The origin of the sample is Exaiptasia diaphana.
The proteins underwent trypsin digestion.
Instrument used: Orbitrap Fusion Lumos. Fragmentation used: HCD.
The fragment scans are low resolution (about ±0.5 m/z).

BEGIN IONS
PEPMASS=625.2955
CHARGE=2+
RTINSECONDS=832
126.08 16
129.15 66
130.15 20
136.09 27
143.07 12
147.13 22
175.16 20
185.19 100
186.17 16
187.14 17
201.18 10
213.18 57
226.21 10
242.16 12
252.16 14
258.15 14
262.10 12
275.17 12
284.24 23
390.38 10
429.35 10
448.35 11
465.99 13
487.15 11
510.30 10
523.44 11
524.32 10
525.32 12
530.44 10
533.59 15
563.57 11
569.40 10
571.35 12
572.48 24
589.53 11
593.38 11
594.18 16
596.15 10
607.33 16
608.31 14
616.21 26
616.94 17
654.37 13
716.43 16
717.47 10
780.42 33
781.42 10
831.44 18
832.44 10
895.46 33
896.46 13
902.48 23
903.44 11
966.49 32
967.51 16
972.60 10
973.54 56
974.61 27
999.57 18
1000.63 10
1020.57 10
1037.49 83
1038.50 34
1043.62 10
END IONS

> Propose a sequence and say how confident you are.
VIAADGEM[Oxidation]NASR [99%]

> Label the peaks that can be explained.
y1 (175.16); y2 (262.10); y5 (594.18); y7 (780.42); y8 (895.46); y8(2+) (448.35); y9 (966.49); y10 (1037.49); b2 (213.18); b3 (284.24); a2 (185.19); prec-H2O(2+) (616.21); y7+i (781.42); y8+i (896.46); y9+i (967.51); y10+i (1038.50)

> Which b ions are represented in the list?
b2 and b3.